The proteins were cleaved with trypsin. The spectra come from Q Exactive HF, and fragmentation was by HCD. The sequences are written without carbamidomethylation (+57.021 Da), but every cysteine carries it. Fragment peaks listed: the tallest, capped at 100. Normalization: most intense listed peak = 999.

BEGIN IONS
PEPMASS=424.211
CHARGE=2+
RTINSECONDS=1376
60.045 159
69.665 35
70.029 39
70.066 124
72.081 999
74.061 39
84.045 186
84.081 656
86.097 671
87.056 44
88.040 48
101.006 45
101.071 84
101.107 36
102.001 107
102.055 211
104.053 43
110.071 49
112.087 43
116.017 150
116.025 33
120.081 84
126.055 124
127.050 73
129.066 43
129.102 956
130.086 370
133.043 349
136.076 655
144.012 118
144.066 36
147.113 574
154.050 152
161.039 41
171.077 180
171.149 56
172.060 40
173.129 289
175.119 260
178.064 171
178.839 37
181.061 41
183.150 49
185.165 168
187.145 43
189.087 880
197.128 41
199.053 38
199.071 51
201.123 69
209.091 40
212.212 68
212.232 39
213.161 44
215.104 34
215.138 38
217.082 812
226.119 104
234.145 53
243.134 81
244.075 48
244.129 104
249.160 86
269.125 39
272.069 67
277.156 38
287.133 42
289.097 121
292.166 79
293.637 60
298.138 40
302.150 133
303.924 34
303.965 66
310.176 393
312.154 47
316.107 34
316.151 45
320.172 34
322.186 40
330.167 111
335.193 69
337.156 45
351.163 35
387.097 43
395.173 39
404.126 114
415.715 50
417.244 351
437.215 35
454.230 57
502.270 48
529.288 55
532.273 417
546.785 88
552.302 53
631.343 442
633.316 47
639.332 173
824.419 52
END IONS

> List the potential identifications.
- SEVDLER | 95%

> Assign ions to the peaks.
immonium V (72.081), a2+ (189.087), b2+ (217.082), immonium L/I (86.097), y5+ (631.343), y4+ (532.273), y3+ (417.244), y1+ (175.119), immonium E (102.055), immonium E-H2O (84.045), a1+ (60.045), b2-H2O+ (199.071), immonium D (88.040), b3+ (316.151), immonium R-NH3 (112.087), y2-NH3+ (287.133), b3-H2O+ (298.138)